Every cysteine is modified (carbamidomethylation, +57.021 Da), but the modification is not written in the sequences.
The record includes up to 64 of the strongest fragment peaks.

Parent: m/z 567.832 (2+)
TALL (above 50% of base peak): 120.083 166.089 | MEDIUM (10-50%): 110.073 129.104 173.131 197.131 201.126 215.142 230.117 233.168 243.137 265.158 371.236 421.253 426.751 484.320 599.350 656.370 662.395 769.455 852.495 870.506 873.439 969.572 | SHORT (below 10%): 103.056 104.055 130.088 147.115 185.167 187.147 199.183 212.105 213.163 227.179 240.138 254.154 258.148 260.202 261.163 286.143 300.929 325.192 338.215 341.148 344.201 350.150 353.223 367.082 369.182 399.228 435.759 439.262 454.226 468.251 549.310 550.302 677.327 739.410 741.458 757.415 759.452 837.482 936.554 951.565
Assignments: 120.083 (F immonium), 166.089 (y1), 173.131 (int(TV-CO)), 187.147 (int(IT-CO)), 197.131 (int(IT-H2O)), 199.183 (int(II-CO)), 201.126 (int(TV)), 215.142 (int(IT)), 227.179 (int(II)), 240.138 (b2-H2O), 243.137 (int(EI)), 258.148 (b2), 265.158 (y2), 286.143 (int(IDG)), 353.223 (b3-H2O), 371.236 (b3), 399.228 (int(IIDG)), 426.751 (b8-H2O++), 435.759 (b8++), 484.320 (b4), 599.350 (b5), 656.370 (b6), 741.458 (a7), 769.455 (b7), 852.495 (b8-H2O), 870.506 (b8), 951.565 (b9-H2O), 969.572 (b9)
Suggested sequence: KEIIDGITVF (very high)
Chemical formula: C53H87N11O16 | Matched intensity: 68% | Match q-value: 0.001 | Measured neutral mass: 1133.649 Da | Specificity: one end was not made by the enzyme | Stretches of unproven order: K1-E2

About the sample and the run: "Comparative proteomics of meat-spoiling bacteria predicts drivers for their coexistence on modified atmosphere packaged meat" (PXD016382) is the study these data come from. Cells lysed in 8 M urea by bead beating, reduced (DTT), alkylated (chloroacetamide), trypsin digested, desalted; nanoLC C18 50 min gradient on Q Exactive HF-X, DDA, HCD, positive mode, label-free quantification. Conditions of this sample: material: bacterial cells; medium: meat simulation medium; time: exponential growth phase. The protease used was trypsin. Peptides were fragmented with HCD and the spectra were recorded on Q Exactive HF-X.